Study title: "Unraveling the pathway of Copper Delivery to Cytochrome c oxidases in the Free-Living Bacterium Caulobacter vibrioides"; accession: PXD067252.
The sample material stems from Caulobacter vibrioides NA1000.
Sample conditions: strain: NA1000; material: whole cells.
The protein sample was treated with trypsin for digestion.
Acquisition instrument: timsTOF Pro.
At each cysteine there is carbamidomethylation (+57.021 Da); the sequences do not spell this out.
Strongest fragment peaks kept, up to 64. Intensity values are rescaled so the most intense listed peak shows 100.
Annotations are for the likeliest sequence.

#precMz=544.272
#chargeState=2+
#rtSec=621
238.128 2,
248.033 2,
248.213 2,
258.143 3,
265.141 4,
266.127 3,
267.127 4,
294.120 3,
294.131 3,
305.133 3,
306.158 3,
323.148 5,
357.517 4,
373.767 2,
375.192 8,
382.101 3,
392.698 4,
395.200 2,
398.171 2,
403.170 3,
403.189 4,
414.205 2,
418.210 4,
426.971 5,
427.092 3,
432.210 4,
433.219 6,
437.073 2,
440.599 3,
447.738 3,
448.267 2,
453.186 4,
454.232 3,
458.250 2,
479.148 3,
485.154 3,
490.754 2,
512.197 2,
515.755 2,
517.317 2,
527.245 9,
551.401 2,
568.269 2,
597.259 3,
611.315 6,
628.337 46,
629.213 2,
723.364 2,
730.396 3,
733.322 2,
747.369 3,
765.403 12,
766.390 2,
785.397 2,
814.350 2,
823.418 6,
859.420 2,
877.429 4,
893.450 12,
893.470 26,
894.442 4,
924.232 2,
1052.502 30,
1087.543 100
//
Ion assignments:
m/z 418.210: y3
m/z 628.337: y5
m/z 765.403: y6
m/z 893.450: y8
m/z 515.755: y9++
m/z 266.127: b3
m/z 323.148: b4
m/z 392.698: b8++
m/z 611.315: y5-NH3
m/z 306.158: y5-NH3++
m/z 305.133: b4-H2O
m/z 766.390: b8-H2O
m/z 238.128: a3
m/z 1087.543: p
m/z 454.232: int. PLNE
Proposed sequence: GHAGHPLNER (prob. 0.99)
Formula: C45H70N18O14
Cleavages seen: 7 of 9
Stretches of unproven order: P6-L7, E9-R10